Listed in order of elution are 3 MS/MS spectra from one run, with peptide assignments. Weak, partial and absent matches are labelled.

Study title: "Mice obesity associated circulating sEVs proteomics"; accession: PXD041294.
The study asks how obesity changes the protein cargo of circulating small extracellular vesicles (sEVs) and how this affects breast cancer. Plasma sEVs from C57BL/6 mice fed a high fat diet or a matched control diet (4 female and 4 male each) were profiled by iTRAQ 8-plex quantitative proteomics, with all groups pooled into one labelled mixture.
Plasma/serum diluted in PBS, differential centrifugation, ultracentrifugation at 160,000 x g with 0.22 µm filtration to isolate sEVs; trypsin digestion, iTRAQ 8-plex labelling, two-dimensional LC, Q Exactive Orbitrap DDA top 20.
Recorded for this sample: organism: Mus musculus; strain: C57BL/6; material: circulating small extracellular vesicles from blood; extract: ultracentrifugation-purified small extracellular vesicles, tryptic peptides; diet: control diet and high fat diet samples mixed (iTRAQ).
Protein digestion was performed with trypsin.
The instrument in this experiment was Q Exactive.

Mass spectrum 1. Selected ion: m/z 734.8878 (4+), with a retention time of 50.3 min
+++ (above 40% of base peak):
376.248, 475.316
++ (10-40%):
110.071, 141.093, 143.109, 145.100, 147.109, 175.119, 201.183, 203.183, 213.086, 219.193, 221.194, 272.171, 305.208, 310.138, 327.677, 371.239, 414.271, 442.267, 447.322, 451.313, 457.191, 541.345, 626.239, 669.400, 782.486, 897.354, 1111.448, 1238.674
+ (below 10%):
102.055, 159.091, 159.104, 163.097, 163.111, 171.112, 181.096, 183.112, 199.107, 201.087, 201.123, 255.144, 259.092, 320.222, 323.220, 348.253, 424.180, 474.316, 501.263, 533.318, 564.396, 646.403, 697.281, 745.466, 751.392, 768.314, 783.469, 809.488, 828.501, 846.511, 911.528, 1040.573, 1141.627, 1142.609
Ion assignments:
- imm(E), 102.055
- GL internal, 171.112
- y1, 175.119
- PT-H2O internal, 181.096
- PT internal, 199.107
- AE internal, 201.087
- y2-NH3, 255.144
- EE internal, 259.092
- y2, 272.171
- a1, 348.253
- y3, 371.239
- b1, 376.248
- a2, 447.322
- PTEE internal, 457.191
- b2, 475.316
- y5, 541.345
- y6, 669.400
- y7, 782.486
- b5, 783.469
- y8, 911.528
- y9, 1040.573
- y10, 1141.627
- y11, 1238.674
Likeliest peptide: (itraq8)-AVPPNNSN(deam)AAEVDLPTEELQGLVPR with an M+1 precursor (uncertain, 50%); else (itraq8)-AVPPNN(deam)SNAAEVDLPTEELQGLVPR with an M+1 precursor (outside chance, 30%); else (itraq8)-AVPPNNSNAAEVDLPTEELQGLVPR with an M+2 precursor (outside chance, 5%)
The 1 Da shift has two readings: isotope or deamidation.
Observed mass: 2935.522 Da (M+1 peak)

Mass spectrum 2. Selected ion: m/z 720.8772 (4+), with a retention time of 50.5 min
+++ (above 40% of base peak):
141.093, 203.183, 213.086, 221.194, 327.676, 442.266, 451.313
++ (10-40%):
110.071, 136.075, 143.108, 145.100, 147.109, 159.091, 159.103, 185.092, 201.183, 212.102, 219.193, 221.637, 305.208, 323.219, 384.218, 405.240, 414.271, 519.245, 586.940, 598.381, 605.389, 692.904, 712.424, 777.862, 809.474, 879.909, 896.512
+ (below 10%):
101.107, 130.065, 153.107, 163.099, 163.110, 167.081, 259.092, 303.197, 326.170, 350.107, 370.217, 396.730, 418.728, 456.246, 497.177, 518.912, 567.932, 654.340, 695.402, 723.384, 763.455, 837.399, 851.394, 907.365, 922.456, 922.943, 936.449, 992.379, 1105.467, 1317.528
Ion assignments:
- imm(H), 110.071
- SP-H2O internal, 167.081
- SP internal, 185.092
- PN internal, 212.102
- PD internal, 213.086
- b1++, 221.637
- intact tag, 305.208
- PDL internal, 326.170
- b3++, 327.676
- DN(-nh3)H internal, 350.107
- b4++, 384.218
- y4-NH3++, 396.730
- y4++, 405.240
- a1, 414.271
- b5-H2O++, 418.728
- b1, 442.266
- y1, 451.313
- b6++, 456.246
- FDN(-nh3)H internal, 497.177
- b11+++, 518.912
- b11+++ isotope, 519.245
- b12+++, 567.932
- b13+++, 586.940
- y2, 598.381
- b3, 654.340
- y3-NH3, 695.402
- y3, 712.424
- b11++, 777.862
- y4, 809.474
- b12++, 851.394
- b13++, 879.909
- y5, 896.512
- b14++, 936.449
Likeliest peptide: (itraq8)-HPDLSGFFDN(-nh3)HFGLISPNFK(itraq8) (favoured, 70%)
Observed mass: 2879.480 Da

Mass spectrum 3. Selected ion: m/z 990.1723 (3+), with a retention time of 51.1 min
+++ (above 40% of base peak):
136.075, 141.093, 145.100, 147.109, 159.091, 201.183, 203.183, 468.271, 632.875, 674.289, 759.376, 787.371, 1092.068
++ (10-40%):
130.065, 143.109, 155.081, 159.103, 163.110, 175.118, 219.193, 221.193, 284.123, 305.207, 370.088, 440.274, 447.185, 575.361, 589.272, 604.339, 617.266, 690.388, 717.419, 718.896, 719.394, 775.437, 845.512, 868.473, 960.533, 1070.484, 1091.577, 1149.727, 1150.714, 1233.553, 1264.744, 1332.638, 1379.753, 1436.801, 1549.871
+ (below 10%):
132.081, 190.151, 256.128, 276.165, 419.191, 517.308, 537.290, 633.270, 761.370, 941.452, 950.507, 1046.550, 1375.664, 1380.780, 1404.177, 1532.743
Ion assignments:
- imm(Y), 136.075
- PG internal, 155.081
- imm(W), 159.091
- y1, 175.118
- y2, 276.165
- PGE internal, 284.123
- intact tag, 305.207
- a1, 440.274
- PGEY internal, 447.185
- b1, 468.271
- y4, 517.308
- y7++, 575.361
- a2, 589.272
- y5, 604.339
- b2, 617.266
- y8++, 632.875
- b3, 674.289
- y9++, 690.388
- y6, 717.419
- y10++, 718.896
- y10++ isotope, 719.394
- a4, 759.376
- y11++, 775.437
- b4, 787.371
- y12++, 868.473
- b6, 941.452
- b7, 1070.484
- y16++, 1091.577
- y7, 1149.727
- b8, 1233.553
- y8, 1264.744
- y9, 1379.753
- y10, 1436.801
- b10, 1532.743
- y11, 1549.871
Likeliest peptide: [+304.2054]-YC[+45.9877]GLPGEYWLGN[+0.9840]DK[+304.2054]ISQLTR (probable, 90%)
Observed mass: 2967.495 Da